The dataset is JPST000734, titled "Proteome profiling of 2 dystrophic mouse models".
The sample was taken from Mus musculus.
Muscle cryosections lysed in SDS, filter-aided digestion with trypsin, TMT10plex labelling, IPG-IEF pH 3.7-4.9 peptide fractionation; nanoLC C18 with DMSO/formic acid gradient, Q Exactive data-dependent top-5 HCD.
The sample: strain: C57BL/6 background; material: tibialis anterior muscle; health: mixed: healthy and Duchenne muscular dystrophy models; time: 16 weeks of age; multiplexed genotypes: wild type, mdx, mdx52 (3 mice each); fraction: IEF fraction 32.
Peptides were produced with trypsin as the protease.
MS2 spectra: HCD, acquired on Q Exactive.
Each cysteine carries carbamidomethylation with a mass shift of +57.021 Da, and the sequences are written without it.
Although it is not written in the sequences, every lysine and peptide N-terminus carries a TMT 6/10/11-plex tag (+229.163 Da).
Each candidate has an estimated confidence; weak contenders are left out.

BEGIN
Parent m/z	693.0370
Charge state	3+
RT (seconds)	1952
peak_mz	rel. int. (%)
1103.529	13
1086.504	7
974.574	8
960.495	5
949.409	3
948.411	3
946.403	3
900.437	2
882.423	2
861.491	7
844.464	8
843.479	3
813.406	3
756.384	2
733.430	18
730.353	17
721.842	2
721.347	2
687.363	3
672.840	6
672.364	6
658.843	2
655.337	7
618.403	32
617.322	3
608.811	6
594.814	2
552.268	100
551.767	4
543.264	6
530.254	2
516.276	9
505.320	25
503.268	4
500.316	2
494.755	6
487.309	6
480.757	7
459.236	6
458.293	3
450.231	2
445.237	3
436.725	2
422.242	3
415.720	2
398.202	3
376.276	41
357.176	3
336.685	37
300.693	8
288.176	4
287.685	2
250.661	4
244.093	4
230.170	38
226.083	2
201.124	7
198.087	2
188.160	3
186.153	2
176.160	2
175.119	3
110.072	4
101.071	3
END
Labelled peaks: 552.268 b10^2, 376.276 y1, 230.170 cleaved tag, 336.685 b5^2, 618.403 y3, 505.320 y2, 733.430 y4, 730.353 b13^2, 1103.529 b10, 844.464 y5-NH3, 974.574 y6, 861.491 y5, 655.337 b5-NH3, 1086.504 b10-NH3, 459.236 b8^2, 672.840 b12^2, 672.364 b5, 543.264 b10-H2O^2, 494.755 b9^2, 608.811 b11^2, 487.309 y2-H2O, 250.661 b3^2, 244.093 int QD, 687.363 precursor-NH3^3, 101.071 Q immonium, 843.479 y5-H2O, 357.176 int DIQ, 813.406 b7-NH3, 422.242 y5-H2O^2, 500.316 b3, 900.437 b8-NH3, 721.842 b13-NH3^2, 756.384 b6-NH3, 450.231 b8-H2O^2, 415.720 b7^2, 721.347 b13-H2O^2
Match: GGRGDTGSADIQDLEK - 99%
Chemical formula: C80[13C]8H147N23[15N]2O32; Calculated mass: 2076.0853 Da; Precursor error: +1.9 ppm; Bond coverage: 11 of 15; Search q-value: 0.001; Species: Mus musculus; Order not shown by the fragments: G1-R3, G4-D5, T6-G7